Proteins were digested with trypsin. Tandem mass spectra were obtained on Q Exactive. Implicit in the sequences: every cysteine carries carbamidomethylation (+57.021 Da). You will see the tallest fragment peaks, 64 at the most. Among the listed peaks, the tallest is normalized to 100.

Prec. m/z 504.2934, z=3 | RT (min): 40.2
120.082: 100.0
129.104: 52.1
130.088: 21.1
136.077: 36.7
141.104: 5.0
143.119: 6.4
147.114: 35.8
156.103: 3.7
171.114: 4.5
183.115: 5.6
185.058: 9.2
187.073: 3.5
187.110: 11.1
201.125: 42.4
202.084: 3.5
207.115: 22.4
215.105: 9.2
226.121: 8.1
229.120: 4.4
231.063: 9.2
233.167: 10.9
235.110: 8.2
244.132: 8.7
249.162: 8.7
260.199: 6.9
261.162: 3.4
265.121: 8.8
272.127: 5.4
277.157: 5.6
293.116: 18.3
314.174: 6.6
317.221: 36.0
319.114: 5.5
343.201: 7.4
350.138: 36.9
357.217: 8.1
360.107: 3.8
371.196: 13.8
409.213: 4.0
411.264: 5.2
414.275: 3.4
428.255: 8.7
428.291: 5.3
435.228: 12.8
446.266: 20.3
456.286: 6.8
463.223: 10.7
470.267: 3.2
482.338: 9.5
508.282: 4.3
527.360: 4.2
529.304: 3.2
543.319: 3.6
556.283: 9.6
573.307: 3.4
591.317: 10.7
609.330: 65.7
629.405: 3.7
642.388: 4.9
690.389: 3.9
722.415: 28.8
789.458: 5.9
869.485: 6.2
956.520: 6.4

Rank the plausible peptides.
1. IKDVVSFIYEGIK, probability 90%

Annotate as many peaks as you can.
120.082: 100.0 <immonium F>
129.104: 52.1 <y1-18>
130.088: 21.1 <y1-17>
136.077: 36.7 <immonium Y>
141.104: 5.0 <unknown>
143.119: 6.4 <int(GI-28)>
147.114: 35.8 <y1>
156.103: 3.7 <unknown>
171.114: 4.5 <int(GI)>
183.115: 5.6 <unknown>
185.058: 9.2 <unknown>
187.073: 3.5 <int(EG)>
187.110: 11.1 <int(VS)>
201.125: 42.4 <unknown>
202.084: 3.5 <unknown>
207.115: 22.4 <int(SF-28)>
215.105: 9.2 <int(DV)>
226.121: 8.1 <unknown>
229.120: 4.4 <unknown>
231.063: 9.2 <unknown>
233.167: 10.9 <int(FI-28)>
235.110: 8.2 <int(SF)>
244.132: 8.7 <int(KD)>
249.162: 8.7 <int(IY-28)>
260.199: 6.9 <y2>
261.162: 3.4 <int(FI)>
265.121: 8.8 <int(YE-28)>
272.127: 5.4 <unknown>
277.157: 5.6 <int(IY)>
293.116: 18.3 <int(YE)>
314.174: 6.6 <int(DVV)>
317.221: 36.0 <y3>
319.114: 5.5 <unknown>
343.201: 7.4 <int(KDV)>
350.138: 36.9 <int(YEG)>
357.217: 8.1 <b3>
360.107: 3.8 <unknown>
371.196: 13.8 <unknown>
409.213: 4.0 <unknown>
411.264: 5.2 <unknown>
414.275: 3.4 <unknown>
428.255: 8.7 <y4-18>
428.291: 5.3 <a4>
435.228: 12.8 <unknown>
446.266: 20.3 <y4>
456.286: 6.8 <b4>
463.223: 10.7 <int(IYEG)>
470.267: 3.2 <unknown>
482.338: 9.5 <unknown>
508.282: 4.3 <unknown>
527.360: 4.2 <unknown>
529.304: 3.2 <unknown>
543.319: 3.6 <unknown>
556.283: 9.6 <unknown>
573.307: 3.4 <unknown>
591.317: 10.7 <y5-18>
609.330: 65.7 <y5>
629.405: 3.7 <unknown>
642.388: 4.9 <b6>
690.389: 3.9 <y12-18^2>
722.415: 28.8 <y6>
789.458: 5.9 <b7>
869.485: 6.2 <y7>
956.520: 6.4 <y8>

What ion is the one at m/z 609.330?
m/z 609.330 is due to y5, that is, the last 5 residues (YEGIK), charge 1+.

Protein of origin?
protein disulfide-isomerase (PF3D7_1134100, Q8II23), residues 125 to 137.

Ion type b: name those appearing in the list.
b3, b4, b6 and b7.